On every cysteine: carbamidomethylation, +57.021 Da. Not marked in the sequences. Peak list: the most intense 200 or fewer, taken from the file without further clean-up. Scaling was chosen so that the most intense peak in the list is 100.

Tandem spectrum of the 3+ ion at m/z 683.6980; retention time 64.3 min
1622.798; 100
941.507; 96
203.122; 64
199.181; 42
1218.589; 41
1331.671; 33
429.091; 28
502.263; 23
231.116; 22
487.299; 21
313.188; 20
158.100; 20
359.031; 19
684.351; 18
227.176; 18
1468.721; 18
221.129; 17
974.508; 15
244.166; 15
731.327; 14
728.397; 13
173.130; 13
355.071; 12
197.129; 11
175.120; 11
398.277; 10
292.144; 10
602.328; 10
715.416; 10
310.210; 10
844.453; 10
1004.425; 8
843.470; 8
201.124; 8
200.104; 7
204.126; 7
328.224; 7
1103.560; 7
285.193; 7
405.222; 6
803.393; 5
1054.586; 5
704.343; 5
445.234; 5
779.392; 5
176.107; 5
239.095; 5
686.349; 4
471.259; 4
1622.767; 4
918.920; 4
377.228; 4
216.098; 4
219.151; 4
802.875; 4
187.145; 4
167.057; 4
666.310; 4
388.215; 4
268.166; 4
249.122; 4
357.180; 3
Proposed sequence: ILTVPGHLDEMQLDIQAR (prob. 99%)
Mods: none | Error: -0.1 ppm | Share of listed intensity explained: 41% | Measured neutral mass: 2048.072 Da | Peptide ends: one end was not made by the enzyme | Residues whose order the peaks leave open: P5-G6, I15-A17
Explained peaks:
y14	1622.798
a2	199.181
y10	1218.589
y11	1331.671
y4	487.299
int. IQA	313.188
b2	227.176
y12	1468.721
y8	974.508
y1	175.120
y5	602.328
y6	715.416
b3-H2O	310.210
y7	843.470
b3	328.224
y9	1103.560
y14-NH3^2	803.393
int. QLD	357.180

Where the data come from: Source organism: Homo sapiens. Sample details: material: kidney allograft glomeruli (laser-microdissected, FFPE). Digestion: trypsin. Spectra from Q Exactive.